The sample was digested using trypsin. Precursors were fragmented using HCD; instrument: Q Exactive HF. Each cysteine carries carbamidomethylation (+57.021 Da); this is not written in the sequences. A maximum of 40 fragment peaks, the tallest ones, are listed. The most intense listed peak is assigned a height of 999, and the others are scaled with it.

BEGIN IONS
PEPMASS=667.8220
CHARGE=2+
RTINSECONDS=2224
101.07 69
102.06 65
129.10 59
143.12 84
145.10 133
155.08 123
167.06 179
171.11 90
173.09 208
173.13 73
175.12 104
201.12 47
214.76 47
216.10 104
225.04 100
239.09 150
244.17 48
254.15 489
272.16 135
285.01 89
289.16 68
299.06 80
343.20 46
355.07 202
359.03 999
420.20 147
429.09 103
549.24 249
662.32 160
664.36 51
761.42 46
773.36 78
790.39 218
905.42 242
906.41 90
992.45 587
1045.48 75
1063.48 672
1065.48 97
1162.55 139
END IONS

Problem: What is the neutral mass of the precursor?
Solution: Subtract 1.00728 from the m/z and multiply the result by 2: 1333.629 Da.

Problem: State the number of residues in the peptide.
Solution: Residue count: 12.

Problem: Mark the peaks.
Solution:
175.12,y(1)
289.16,y(2)
420.20,y(3)
549.24,y(4)
662.32,y(5)
790.39,y(6)
905.42,y(7)
992.45,y(8)
1063.48,y(9)
1162.55,y(10)
173.09,b(2)
272.16,b(3)
343.20,b(4)
773.36,y(6)-NH3
1045.48,y(9)-H2O
155.08,b(2)-H2O
254.15,b(3)-H2O
145.10,a(2)
244.17,a(3)
143.12,int(VA-CO)
171.11,int(VA)
173.13,int(TV-CO)
201.12,int(TV)
101.07,imm(Q)
102.06,imm(E)

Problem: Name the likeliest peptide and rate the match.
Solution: {"ATVASDQIEMNR": "99%"}

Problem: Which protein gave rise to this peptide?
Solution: Cytospin-A (SPECC1L, Q69YQ0), residues 567 to 578.

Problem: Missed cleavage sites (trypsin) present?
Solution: None were missed.

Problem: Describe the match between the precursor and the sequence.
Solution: The theoretical value, m/z 667.8221, yields a relative error of -0.1 ppm.